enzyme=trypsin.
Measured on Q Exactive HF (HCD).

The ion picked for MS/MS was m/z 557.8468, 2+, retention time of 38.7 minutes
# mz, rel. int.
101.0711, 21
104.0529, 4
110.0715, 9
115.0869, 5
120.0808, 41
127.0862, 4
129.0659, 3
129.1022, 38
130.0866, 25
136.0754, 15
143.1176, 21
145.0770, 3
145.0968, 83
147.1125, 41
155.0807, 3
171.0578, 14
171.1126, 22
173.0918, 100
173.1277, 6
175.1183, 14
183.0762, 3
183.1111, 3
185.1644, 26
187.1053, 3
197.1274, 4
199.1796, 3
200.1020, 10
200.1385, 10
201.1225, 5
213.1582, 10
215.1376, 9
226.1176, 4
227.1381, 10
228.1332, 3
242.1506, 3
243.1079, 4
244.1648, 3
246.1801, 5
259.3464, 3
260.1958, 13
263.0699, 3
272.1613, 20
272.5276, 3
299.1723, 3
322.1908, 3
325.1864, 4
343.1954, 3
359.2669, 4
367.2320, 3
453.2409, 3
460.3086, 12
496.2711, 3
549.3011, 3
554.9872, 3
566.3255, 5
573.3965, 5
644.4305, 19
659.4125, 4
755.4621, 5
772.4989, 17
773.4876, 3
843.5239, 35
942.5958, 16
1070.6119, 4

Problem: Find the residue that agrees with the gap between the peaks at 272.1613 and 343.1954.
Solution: The match is alanine (A): gap 71.0341, residue mass 71.0371.

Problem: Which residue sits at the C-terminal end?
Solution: Lysine (K).

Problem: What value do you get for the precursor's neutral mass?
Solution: Neutral mass = 2 × (m/z − 1.00728) = 1113.679 Da.

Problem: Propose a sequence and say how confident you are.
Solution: TAVAQALTVLK
Conf.: very strong

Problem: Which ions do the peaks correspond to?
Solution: 147.11: y1+; 260.20: y2+; 359.27: y3+; 460.31: y4+; 573.40: y5+; 644.43: y6+; 772.50: y7+; 843.52: y8+; 942.60: y9+; 173.09: b2+; 272.16: b3+; 343.20: b4+; 129.10: y1-H2O+; 130.09: y1-NH3+; 755.46: y7-NH3+; 155.08: b2-H2O+; 325.19: b4-H2O+; 453.24: b5-H2O+; 145.10: a2+; 244.16: a3+; 143.12: internal-AV-CO; 171.11: internal-AV; 173.13: internal-TV-CO; 183.11: internal-TV-H2O; 185.16: internal-VL-CO; 197.13: internal-LT-H2O; 200.10: internal-AQ; 201.12: internal-TV; 213.16: internal-VL; 215.14: internal-LT; 242.15: internal-AVA; 299.17: internal-VAQ; 101.07: Q immonium

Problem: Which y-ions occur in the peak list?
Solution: y1, y2, y3, y4, y5, y6, y7, y8 and y9.

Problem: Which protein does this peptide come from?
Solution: Uncharacterized protein (PCOR1329_LOCUS41993, A0ABN9TSY4, Prorocentrum cordatum), residues 525 to 535; it is shared, with other genes numbering 2.